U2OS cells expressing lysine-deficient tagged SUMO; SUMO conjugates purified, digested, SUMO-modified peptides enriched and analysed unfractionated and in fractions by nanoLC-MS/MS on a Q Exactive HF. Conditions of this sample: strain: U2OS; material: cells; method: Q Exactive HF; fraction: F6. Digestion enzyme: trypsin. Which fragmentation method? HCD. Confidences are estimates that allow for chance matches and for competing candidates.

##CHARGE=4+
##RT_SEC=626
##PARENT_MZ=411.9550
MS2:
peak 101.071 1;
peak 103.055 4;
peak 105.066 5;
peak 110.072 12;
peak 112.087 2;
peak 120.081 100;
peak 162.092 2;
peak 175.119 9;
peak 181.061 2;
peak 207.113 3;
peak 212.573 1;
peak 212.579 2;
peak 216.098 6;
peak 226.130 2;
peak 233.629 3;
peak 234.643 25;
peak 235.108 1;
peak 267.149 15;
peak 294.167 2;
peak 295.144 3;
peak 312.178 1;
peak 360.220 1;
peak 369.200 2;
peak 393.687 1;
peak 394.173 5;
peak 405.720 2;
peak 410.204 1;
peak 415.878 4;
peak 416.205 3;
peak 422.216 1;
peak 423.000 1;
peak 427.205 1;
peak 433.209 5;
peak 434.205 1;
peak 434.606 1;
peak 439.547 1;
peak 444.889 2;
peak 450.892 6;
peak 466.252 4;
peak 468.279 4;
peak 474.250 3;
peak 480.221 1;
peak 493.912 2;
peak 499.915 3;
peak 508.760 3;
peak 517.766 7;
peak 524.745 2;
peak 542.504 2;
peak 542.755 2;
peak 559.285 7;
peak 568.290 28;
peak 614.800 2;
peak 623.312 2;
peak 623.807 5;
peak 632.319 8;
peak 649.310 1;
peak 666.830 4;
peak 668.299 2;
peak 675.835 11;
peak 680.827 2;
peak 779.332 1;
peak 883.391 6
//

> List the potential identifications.
1. FFSQTSHLNDHRR [very strong, 99%]

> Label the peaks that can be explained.
101.07 [Q immonium], 110.07 [H immonium], 112.09 [R-NH3 immonium], 120.08 [F immonium], 175.12 [y1], 207.11 [FS-CO internal], 216.10 [SQ internal], 226.13 [y3-NH3++], 234.64 [y3++], 235.11 [FS internal], 267.15 [a2], 294.17 [HR internal], 295.14 [b2], 405.72 [y6++], 450.89 [y11+++], 468.28 [y3], 474.25 [y7++], 480.22 [HLND internal], 499.92 [y12+++], 508.76 [y8-H2O++], 517.77 [y8++], 559.29 [y9-H2O++], 568.29 [y9++], 623.31 [y10-H2O++], 623.81 [y10-NH3++], 632.32 [y10++], 666.83 [y11-H2O++], 675.84 [y11++]

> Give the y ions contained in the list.
y1, y3, y6, y7, y8, y9, y10, y11 and y12.

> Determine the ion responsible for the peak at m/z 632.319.
That's y10++ at m/z 632.319, in other words the last 10 residues (QTSHLNDHRR), charge 2+.

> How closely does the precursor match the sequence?
Theory gives m/z 411.9552; the error is then -0.5 ppm.

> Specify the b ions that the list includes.
b2.